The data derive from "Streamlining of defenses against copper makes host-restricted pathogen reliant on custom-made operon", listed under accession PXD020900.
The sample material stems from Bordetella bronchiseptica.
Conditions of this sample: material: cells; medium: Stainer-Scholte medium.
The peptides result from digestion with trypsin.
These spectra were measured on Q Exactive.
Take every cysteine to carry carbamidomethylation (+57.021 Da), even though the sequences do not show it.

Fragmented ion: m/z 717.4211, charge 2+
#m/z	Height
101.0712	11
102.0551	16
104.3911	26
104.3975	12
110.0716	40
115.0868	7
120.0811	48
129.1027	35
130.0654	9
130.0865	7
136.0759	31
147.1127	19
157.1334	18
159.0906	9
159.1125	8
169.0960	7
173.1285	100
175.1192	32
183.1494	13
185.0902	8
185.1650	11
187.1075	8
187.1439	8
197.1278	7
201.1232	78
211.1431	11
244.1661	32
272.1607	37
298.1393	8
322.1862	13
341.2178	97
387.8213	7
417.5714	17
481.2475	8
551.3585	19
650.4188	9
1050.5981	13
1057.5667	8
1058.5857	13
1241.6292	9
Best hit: SIALDGQVVPLPPK, probability 99%
Elemental formula: C66H112N16O19 | Theoretical neutral mass: 1432.8290 Da | Intensity explained: 55% | Bonds covered: 7 of 13 | Observed mass: 1432.828 Da | Residues whose order the peaks leave open: S1-I2, L4-V8, P10-L11
Ions assigned: {"imm Q": 101.07, "y1-H2O": 129.10, "y1-NH3": 130.09, "y1": 147.11, "a2": 173.13, "internal PL-CO": 183.15, "internal VP": 197.13, "b2": 201.12, "internal PL": 211.14, "y2": 244.17, "b3": 272.16, "y3": 341.22, "y5": 551.36, "y6": 650.42}